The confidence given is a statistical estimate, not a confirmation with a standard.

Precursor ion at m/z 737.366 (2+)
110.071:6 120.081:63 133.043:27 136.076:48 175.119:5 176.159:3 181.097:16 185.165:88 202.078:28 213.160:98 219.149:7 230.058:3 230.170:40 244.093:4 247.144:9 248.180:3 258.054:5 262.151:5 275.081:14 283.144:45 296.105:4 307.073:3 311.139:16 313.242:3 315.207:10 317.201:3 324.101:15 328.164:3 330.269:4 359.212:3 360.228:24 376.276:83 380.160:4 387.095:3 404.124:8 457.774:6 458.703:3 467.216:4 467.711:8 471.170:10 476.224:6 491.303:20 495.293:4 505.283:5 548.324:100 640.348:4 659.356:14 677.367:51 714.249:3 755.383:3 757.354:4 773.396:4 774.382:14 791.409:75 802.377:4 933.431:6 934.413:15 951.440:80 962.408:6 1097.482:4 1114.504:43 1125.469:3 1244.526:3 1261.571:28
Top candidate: IVFYC[+57.0215]NEGDK[+229.1629]
Posterior probability: 0.99
Intensity explained: 88% | Cleavages seen: 8 of 9 | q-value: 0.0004 | Source protein: Phosphatidylserine decarboxylase proenzyme (psd, A0A411DRF1) | Location: 162-171 | Measured neutral mass: 1472.717 Da | Order not fixed by the main ion series: I1-V2
Peak labels: immonium F 120.08 | immonium C(cam) 133.04 | immonium Y 136.08 | a2 185.17 | b2 213.16 | int VF-CO 219.15 | tag ion 230.17 | int NE 244.09 | int VF 247.14 | int C[+57.0215]N 275.08 | int FY-CO 283.14 | int YC[+57.0215]-CO 296.11 | int FY 311.14 | int YC[+57.0215] 324.10 | b3 360.23 | y1 376.28 | int C[+57.0215]NE 404.12 | y6-H2O++ 467.22 | y6-NH3++ 467.71 | int FYC[+57.0215] 471.17 | y6++ 476.22 | y2 491.30 | b4-H2O 505.28 | y3 548.32 | y4-H2O 659.36 | y4 677.37 | y5-H2O 773.40 | y5-NH3 774.38 | y5 791.41 | y6-H2O 933.43 | y6-NH3 934.41 | y6 951.44 | y7-NH3 1097.48 | y7 1114.50 | y8 1261.57

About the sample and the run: Species: Chryseobacterium sp. P567. A doxycycline-degrading bacterium, Chryseobacterium sp. WX1, was studied to understand the molecular basis of doxycycline degradation. Cells were grown in triplicate in degradation medium with or without doxycycline (50 mg/L) for 24 h, and proteomes were compared by TMT-labelled quantitative proteomics, with the pooled TMT sample fractionated into 14 runs. Recorded for this sample: strain: WX1; material: cells; time: 24 h; medium: doxycycline degradation medium. Digestion protease: trypsin. MS/MS on Orbitrap Exploris 480, fragmentation by HCD.